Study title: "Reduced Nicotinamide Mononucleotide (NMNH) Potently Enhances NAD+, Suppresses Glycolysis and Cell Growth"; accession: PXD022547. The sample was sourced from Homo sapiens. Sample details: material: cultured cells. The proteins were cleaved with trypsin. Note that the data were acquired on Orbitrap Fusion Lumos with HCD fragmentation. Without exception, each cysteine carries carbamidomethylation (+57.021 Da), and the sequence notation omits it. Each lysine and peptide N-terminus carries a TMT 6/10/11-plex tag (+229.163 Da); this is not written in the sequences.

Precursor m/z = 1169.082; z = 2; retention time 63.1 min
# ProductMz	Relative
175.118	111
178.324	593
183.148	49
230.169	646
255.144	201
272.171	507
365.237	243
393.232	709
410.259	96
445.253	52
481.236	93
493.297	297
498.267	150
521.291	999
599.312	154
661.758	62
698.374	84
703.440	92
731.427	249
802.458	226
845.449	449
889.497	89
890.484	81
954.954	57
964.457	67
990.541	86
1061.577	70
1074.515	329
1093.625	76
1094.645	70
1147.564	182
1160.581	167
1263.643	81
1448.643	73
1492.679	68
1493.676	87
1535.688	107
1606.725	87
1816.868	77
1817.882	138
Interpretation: YQPLASTASDNDFVTPEPR (prob. 0.99)
Molecular formula: C100[13C]4H158N25[15N]O35
From protein: Condensin complex subunit 1 (NCAPD2, Q15021)
Species: Homo sapiens
Measured neutral mass: 2336.149 Da
Order not fixed by the main ion series: P3-L4, S9-D10, N11-D12, P16-E17
Annotation: y1 175.118, y2 272.171, y4 498.267, y5 599.312, y6 698.374, y7 845.449, y9 1074.515, y13 1448.643, y14 1535.688, y15 1606.725, y17 1816.868, b1 393.232, b2 521.291, b4 731.427, b5 802.458, b6 889.497, b7 990.541, b8 1061.577, b10 1263.643, y2-17 255.144, y4-17 481.236, y18-17^2 964.457, a1 365.237, a2 493.297, tag ion 230.169, y17 isotope 1817.882